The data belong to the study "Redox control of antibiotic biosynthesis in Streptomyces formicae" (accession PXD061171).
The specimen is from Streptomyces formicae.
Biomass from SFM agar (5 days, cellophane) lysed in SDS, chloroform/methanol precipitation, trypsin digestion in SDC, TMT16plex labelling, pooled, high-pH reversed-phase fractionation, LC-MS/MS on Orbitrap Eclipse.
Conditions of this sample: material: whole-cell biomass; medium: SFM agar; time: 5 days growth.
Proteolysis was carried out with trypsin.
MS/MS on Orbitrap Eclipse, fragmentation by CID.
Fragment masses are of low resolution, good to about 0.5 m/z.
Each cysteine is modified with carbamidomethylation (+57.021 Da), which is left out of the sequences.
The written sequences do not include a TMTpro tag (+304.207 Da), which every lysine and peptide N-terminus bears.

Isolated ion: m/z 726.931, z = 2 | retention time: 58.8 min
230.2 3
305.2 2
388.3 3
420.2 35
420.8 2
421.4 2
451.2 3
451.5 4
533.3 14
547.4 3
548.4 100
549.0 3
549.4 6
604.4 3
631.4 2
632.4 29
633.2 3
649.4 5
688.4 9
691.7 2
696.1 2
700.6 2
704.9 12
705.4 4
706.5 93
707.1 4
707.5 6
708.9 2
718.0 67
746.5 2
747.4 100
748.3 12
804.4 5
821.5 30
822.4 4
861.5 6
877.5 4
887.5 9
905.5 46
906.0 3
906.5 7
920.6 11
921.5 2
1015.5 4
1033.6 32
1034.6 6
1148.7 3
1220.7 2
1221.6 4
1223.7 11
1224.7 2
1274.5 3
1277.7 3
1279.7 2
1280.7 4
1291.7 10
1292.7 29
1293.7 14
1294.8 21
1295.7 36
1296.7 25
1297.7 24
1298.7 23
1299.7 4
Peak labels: y1 +K = 451.5; y2 +P = 548.4; y3 +T = 649.4; y4 +G = 706.5; y5 +D = 821.5; y6 +V = 920.6; y7 +L = 1033.6; b1 +D = 420.2; b2 +L = 533.3; b3 +V = 632.4; b4 +D = 747.4; b6 +GT = 905.5; y3-H2O = 631.4; y4-H2O = 688.4; y7-H2O = 1015.5; b6-H2O = 887.5; a3 = 604.4; a6 = 877.5; prec-H2O 2+ = 718.0; b3 isotope = 633.2; b4 isotope = 748.3; y5 isotope = 822.4; y6 isotope = 921.5; y7 isotope = 1034.6
Ranking:
- DLVDGTPK [probable]
- DTVDLGPK [outside chance]
Another sequence also explains some of the peaks.
Mods: only the fixed ones; Molecular formula: C52[13C]14H111N11[15N]4O20; Monoisotopic mass: 1451.8481 Da; Matched intensity: 67%; Residues the ladder does not order: none